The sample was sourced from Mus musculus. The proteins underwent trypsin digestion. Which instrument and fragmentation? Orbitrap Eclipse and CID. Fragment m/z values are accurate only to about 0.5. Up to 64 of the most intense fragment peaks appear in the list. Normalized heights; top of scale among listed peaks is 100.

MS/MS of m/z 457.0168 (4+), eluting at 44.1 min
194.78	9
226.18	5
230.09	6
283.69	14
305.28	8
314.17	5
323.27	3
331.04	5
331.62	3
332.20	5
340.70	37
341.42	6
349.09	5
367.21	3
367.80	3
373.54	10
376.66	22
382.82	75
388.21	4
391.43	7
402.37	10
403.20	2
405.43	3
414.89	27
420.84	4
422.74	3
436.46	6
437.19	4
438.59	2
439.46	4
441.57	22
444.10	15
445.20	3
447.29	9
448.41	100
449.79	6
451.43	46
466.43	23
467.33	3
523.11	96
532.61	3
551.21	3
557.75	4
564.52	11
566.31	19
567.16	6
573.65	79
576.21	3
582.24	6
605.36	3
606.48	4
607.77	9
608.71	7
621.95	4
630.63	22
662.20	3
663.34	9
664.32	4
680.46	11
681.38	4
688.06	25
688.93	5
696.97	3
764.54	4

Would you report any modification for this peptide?
Yes. The peptide carries the following: a TMTpro tag on the N-terminus and a TMTpro tag on K10.

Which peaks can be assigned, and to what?
y1	451.43
y2	566.31
y2²⁺	283.69
y3	680.46
y3²⁺	340.70
b4²⁺	402.37
b5²⁺	466.43
b6²⁺	523.11
b7²⁺	573.65
b8²⁺	630.63
b9²⁺	688.06
y3-NH3	663.34
b7-H2O²⁺	564.52
y2 M+1	567.16
y3-NH3 M+1	664.32
y3 M+1	681.38

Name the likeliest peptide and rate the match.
{"[+304.2071]-RQVDQLTNDK[+304.2071]": "99%"}

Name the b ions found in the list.
b4, b5, b6, b7, b8 and b9.

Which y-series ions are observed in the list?
y1, y2 and y3.